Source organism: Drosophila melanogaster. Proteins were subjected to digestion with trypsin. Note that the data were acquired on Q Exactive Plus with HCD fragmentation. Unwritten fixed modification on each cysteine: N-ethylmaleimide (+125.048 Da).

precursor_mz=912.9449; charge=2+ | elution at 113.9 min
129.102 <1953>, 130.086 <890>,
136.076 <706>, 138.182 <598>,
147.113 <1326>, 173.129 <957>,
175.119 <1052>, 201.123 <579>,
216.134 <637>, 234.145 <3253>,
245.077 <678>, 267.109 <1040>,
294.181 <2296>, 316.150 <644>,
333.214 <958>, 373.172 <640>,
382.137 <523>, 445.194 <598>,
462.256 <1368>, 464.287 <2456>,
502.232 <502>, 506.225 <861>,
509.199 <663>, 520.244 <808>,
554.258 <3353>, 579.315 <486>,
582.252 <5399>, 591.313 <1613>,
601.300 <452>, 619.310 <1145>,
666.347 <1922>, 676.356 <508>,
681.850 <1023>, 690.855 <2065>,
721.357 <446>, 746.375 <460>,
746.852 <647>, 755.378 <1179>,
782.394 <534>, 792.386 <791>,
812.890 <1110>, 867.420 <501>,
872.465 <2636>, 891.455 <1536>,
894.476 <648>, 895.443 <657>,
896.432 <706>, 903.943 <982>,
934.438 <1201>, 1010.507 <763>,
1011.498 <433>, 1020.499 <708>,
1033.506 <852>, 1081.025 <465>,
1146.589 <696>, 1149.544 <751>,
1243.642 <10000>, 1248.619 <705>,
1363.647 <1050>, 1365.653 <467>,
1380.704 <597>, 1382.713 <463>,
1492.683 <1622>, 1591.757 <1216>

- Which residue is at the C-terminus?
  Lysine (K).

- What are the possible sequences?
  TVDEHPIVEEVDEVSK
ID confidence: very strong, 99%

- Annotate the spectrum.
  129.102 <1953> [y1-H2O], 130.086 <890> [y1-NH3],
136.076 <706> [n/a], 138.182 <598> [n/a],
147.113 <1326> [y1], 173.129 <957> [a2],
175.119 <1052> [n/a], 201.123 <579> [b2],
216.134 <637> [y2-H2O], 234.145 <3253> [y2],
245.077 <678> [int. DE], 267.109 <1040> [int. EH],
294.181 <2296> [n/a], 316.150 <644> [b3],
333.214 <958> [y3], 373.172 <640> [n/a],
382.137 <523> [int. DEH], 445.194 <598> [b4],
462.256 <1368> [y4], 464.287 <2456> [n/a],
502.232 <502> [n/a], 506.225 <861> [n/a],
509.199 <663> [n/a], 520.244 <808> [n/a],
554.258 <3353> [a5], 579.315 <486> [n/a],
582.252 <5399> [b5], 591.313 <1613> [n/a],
601.300 <452> [n/a], 619.310 <1145> [n/a],
666.347 <1922> [n/a], 676.356 <508> [y6],
681.850 <1023> [y12-H2O²⁺], 690.855 <2065> [y12²⁺],
721.357 <446> [n/a], 746.375 <460> [y13-H2O²⁺],
746.852 <647> [b13²⁺], 755.378 <1179> [y13²⁺],
782.394 <534> [n/a], 792.386 <791> [b7],
812.890 <1110> [y14²⁺], 867.420 <501> [n/a],
872.465 <2636> [n/a], 891.455 <1536> [b8],
894.476 <648> [n/a], 895.443 <657> [n/a],
896.432 <706> [n/a], 903.943 <982> [parent-H2O²⁺],
934.438 <1201> [y8], 1010.507 <763> [n/a],
1011.498 <433> [n/a], 1020.499 <708> [b9],
1033.506 <852> [y9], 1081.025 <465> [n/a],
1146.589 <696> [y10], 1149.544 <751> [b10],
1243.642 <10000> [y11], 1248.619 <705> [b11],
1363.647 <1050> [b12], 1365.653 <467> [n/a],
1380.704 <597> [y12], 1382.713 <463> [n/a],
1492.683 <1622> [b13], 1591.757 <1216> [b14]

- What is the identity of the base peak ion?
  The ion y11 accounts for m/z 1243.642: the last 11 residues (PIVEEVDEVSK), charge 1+.

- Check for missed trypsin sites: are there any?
  No missed cleavages.